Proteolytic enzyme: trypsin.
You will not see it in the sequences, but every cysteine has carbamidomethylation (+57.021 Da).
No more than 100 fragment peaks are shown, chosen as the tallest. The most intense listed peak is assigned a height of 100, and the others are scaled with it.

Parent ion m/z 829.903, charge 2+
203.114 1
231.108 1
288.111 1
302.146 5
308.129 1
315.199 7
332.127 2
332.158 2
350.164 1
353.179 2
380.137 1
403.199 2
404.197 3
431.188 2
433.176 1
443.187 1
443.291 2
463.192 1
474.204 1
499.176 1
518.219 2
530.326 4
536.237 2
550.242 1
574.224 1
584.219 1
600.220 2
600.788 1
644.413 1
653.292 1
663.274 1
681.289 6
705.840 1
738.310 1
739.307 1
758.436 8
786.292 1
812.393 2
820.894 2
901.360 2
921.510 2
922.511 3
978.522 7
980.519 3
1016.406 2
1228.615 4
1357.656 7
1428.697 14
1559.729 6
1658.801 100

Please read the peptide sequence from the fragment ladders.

With a charge of 2+, the precursor at m/z 829.903 amounts to 1657.791 Da as a neutral molecule.

The y ions, taken from the C-terminus, build up from water plus a proton (19.018):
y ion 315.199: +296.181 = residues not identified by this step
y ion 443.291: +128.092 = K
y ion 530.326: +87.035 = S
y ion 758.436: +228.110 = a gap (could be D + L/I, or E + V, or M + P, in either order)
y ion 921.510: +163.074 = Y
y ion 978.522: +57.012 = G
y ion 1228.615: +250.093 = a gap (could be S + Y, in either order)
y ion 1357.656: +129.041 = E
y ion 1428.697: +71.041 = A
y ion 1559.729: +131.032 = M
From the final y ion to the whole peptide (MH+): 99.07 = V

The b-ion series, read from the N-terminus, with a start of 1.007 (one proton):
b ion 302.146: +301.139 = residues not identified by this step
b ion 431.188: +129.042 = E
b ion 518.219: +87.031 = S
b ion 681.289: +163.070 = Y
b ion 738.310: +57.021 = G
b ion 901.360: +163.050 = Y
b ion 1016.406: +115.046 = D

Between the cleavages of b 1016.406 and y 530.326, by the precursor mass: 113.07 = L/I

The steps fix VMAESYGYDLSK[296.181], where a mass stands for residues that they leave open. Any L could be I.

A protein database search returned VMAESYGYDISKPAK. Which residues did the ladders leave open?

Gap 296.181 -> PAK (296.185)
Peptide mass: 1657.802 Da (calculated).

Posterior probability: 99%
Fragment matches:
b3 302.15
y3 315.20
internal MAE 332.13
a4 403.20
b4 431.19
y4 443.29
internal YGYD 499.18
b5 518.22
y5 530.33
a6 653.29
b6-H2O 663.27
b6 681.29
y13-H2O(2+) 705.84
b7 738.31
y7 758.44
prec-H2O(2+) 820.89
b8 901.36
y8 921.51
y9 978.52
b9 1016.41
y11 1228.62
y12 1357.66
y13 1428.70
y14 1559.73
prec 1658.80